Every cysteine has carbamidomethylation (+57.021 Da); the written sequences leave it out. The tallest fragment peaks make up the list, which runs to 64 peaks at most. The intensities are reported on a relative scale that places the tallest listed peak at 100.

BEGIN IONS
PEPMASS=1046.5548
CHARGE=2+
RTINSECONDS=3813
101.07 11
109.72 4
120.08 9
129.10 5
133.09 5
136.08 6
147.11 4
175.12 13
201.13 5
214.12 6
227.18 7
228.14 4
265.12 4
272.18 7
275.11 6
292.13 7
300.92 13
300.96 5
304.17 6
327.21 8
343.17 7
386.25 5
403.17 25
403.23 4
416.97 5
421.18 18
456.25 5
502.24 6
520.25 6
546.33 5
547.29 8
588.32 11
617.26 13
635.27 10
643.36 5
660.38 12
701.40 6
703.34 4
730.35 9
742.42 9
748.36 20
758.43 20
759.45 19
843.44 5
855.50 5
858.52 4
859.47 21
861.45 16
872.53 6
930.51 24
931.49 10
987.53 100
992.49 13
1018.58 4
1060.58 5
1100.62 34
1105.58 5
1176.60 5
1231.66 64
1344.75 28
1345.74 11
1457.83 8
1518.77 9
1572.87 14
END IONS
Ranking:
1. EYQVDLIMLGATGLNAVER - 0.99
Theoretical neutral mass: 2091.0670 Da
Share of listed intensity explained: 74%
Species: Carnobacterium maltaromaticum
Peak annotations: 101.07: immonium Q, 136.08: immonium Y, 175.12: y1, 227.18: internal LI, 228.14: internal QV, 265.12: a2, 275.11: b2-H2O, 292.13: internal YQ, 304.17: y2, 343.17: internal QVD, 403.17: b3-H2O, 403.23: y3, 421.18: b3, 456.25: internal QVDL, 502.24: b4-H2O, 520.25: b4, 588.32: y5, 617.26: b5-H2O, 635.27: b5, 701.40: y6, 730.35: b6-H2O, 748.36: b6, 758.43: y7, 843.44: b7-H2O, 859.47: y8, 861.45: b7, 930.51: y9, 987.53: y10, 992.49: b8, 1100.62: y11, 1105.58: b9, 1231.66: y12, 1344.75: y13, 1457.83: y14, 1572.87: y15

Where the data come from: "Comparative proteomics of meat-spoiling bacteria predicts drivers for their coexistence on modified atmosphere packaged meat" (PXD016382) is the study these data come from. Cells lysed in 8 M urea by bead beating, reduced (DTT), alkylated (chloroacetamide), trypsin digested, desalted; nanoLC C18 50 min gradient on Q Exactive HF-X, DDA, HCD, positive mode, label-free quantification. Digestion enzyme: trypsin. Instrument: Q Exactive HF-X (fragmentation by HCD).